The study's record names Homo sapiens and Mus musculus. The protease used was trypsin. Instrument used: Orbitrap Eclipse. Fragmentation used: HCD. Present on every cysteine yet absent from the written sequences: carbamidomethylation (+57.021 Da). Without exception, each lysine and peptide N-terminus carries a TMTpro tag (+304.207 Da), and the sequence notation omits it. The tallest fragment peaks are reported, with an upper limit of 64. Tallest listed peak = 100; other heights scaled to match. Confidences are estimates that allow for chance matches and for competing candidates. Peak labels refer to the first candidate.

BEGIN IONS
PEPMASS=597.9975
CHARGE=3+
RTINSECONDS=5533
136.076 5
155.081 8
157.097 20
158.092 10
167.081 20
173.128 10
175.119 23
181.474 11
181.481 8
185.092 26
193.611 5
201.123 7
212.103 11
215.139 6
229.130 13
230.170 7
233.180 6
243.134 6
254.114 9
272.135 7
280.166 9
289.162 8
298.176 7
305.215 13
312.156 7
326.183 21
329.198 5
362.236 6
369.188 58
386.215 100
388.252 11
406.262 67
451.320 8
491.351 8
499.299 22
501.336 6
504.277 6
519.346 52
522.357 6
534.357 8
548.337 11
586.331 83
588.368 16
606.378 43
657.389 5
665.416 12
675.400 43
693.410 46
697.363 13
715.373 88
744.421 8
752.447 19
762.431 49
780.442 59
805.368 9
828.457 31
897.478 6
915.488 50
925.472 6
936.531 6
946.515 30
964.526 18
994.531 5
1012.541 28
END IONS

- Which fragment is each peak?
  175.119 y1; 289.162 y3; 386.215 y4; 193.611 y4^2; 499.299 y5; 586.331 y6; 715.373 y7; 828.457 y8; 915.488 y9; 1012.541 y10; 406.262 b1; 519.346 b2; 606.378 b3; 693.410 b4; 780.442 b5; 964.526 b7; 158.092 y1-NH3; 272.135 y3-NH3; 369.188 y4-NH3; 697.363 y7-H2O; 897.478 y9-H2O; 994.531 y10-H2O; 501.336 b2-H2O; 588.368 b3-H2O; 675.400 b4-H2O; 762.431 b5-H2O; 946.515 b7-H2O; 491.351 a2; 665.416 a4; 752.447 a5; 936.531 a7; 155.081 internal-PG; 157.097 internal-SP-CO; 167.081 internal-SP-H2O; 173.128 internal-IS-CO; 185.092 internal-SP; 201.123 internal-IS; 212.103 internal-PGG; 215.139 internal-IE-CO; 243.134 internal-IE; 280.166 internal-PSI-H2O; 298.176 internal-PSI; 305.215 cleaved tag

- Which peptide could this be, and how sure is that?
  TISSSPSIESLPGGR
Probability: 99%